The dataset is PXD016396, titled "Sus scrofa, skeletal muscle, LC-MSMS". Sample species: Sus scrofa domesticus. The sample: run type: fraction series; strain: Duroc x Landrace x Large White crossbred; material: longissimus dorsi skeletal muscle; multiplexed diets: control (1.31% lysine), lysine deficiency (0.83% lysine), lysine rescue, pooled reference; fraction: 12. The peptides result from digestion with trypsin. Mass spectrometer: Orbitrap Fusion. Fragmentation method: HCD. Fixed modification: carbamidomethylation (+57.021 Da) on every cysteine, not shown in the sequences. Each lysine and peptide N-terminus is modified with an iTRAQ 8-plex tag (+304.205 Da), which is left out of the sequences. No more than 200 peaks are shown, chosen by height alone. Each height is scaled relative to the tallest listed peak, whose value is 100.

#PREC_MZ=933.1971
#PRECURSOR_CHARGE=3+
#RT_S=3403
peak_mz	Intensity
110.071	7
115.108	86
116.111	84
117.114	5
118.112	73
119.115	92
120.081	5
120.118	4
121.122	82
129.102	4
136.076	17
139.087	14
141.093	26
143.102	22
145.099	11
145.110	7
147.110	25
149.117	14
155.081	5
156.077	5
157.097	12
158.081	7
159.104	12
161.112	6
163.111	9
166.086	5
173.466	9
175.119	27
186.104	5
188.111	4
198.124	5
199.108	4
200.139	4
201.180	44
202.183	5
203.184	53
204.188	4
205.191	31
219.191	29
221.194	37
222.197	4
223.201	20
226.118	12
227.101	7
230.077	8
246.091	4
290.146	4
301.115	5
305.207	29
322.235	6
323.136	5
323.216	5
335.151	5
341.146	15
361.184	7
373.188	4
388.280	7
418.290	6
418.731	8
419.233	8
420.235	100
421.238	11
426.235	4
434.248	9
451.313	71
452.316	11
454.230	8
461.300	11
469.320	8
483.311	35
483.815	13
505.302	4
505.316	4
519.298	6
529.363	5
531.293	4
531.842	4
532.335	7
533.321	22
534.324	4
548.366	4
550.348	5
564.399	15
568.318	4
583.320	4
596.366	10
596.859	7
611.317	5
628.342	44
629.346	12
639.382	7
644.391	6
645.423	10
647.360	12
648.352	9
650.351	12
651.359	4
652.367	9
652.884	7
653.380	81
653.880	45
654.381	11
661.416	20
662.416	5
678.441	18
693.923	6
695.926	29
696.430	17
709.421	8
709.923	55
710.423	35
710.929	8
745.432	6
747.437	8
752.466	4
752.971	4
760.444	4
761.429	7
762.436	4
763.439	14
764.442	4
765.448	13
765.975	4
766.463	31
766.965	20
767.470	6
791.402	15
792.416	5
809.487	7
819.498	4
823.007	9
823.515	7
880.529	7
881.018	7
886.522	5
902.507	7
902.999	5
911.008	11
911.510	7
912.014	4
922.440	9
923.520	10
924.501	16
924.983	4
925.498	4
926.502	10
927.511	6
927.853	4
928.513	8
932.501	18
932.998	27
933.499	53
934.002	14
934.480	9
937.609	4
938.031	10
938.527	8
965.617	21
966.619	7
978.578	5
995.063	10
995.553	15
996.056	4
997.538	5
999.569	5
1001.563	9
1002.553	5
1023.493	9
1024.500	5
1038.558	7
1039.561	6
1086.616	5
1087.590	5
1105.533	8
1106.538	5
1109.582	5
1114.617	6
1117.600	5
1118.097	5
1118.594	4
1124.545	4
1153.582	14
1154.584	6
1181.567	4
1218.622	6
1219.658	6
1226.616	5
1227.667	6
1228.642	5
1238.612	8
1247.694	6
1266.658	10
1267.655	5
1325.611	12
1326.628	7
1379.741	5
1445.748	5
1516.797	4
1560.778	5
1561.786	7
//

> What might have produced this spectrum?
DLKPENILLDDNMNIK 99%

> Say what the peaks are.
mz,ion
451.313,y1
564.399,y2
678.441,y3
809.487,y4
923.520,y5
1038.558,y6
1153.582,y7
1266.658,y8
1379.741,y9
420.235,b1
533.321,b2
965.617,b3
483.311,b3++
531.842,b4++
596.366,b5++
653.380,b6++
709.923,b7++
766.463,b8++
823.007,b9++
880.529,b10++
938.031,b11++
995.063,b12++
1117.600,b14++
661.416,y3-NH3
505.316,a2
937.609,a3
323.136,int. PEN-H2O
341.146,int. PEN
454.230,int. PENI
115.108,reporter
116.111,reporter
117.114,reporter
118.112,reporter
119.115,reporter
120.118,reporter
121.122,reporter
421.238,b1 isotope
452.316,y1 isotope
483.815,b3++ isotope
534.324,b2 isotope
653.880,b6++ isotope
654.381,b6++ 2nd isotope
662.416,y3-NH3 isotope
710.423,b7++ isotope
710.929,b7++ 2nd isotope
766.965,b8++ isotope
767.470,b8++ 2nd isotope
823.515,b9++ isotope
938.527,b11++ isotope
966.619,b3 isotope
1039.561,y6 isotope
1118.097,b14++ isotope
1118.594,b14++ 2nd isotope
1154.584,y7 isotope
1267.655,y8 isotope